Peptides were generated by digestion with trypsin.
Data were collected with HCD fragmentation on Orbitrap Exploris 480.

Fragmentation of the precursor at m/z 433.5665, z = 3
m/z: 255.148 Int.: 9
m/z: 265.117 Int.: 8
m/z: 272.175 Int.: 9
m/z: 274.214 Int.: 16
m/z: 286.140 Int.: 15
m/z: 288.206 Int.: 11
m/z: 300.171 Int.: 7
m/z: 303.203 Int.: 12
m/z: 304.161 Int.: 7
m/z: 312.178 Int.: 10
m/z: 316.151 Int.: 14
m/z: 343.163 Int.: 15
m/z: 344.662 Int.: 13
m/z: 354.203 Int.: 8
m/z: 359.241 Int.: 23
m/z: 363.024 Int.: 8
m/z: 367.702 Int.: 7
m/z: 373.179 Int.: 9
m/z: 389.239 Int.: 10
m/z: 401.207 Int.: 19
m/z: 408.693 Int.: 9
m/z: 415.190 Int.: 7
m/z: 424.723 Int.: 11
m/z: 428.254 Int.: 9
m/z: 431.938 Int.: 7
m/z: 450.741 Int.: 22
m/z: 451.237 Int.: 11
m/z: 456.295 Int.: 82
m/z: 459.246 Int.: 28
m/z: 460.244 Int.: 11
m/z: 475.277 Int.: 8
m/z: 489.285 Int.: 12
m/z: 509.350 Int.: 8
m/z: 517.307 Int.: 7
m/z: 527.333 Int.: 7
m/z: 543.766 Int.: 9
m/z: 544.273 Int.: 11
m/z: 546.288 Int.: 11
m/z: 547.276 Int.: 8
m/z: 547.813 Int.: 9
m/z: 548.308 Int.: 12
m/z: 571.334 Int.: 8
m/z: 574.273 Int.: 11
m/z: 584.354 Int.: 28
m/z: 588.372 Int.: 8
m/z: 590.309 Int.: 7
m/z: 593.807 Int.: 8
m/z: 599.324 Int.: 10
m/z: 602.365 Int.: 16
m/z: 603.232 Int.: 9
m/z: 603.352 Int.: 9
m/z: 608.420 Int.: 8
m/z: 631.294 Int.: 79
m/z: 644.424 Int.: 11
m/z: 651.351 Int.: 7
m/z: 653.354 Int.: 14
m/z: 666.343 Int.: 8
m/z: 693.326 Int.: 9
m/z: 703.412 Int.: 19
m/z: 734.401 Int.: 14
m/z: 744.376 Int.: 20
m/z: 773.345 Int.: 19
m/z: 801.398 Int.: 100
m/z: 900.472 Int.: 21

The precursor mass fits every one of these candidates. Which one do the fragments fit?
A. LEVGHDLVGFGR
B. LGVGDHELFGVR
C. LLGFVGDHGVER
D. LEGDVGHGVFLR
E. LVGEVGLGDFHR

E; LVGEVGLGDFHR.

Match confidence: 0.99
Explained peaks:
VGE internal 286.14
y_2+ 312.18
y_5++ 316.15
GEVG internal 343.16
y_7++ 401.21
y_8++ 450.74
y_3+ 459.25
y_10++ 543.77
y_4+ 574.27
y_5+ 631.29
y_6+ 744.38
y_7+ 801.40
y_8+ 900.47
Probably mixed in: GTHFC(+57.02)LGAPLAR (3+), giving y_3+ 359.24, y_4+ 456.30, y_5+ 527.33, y_6+ 584.35, b_5+ 603.23, b_7+ 773.35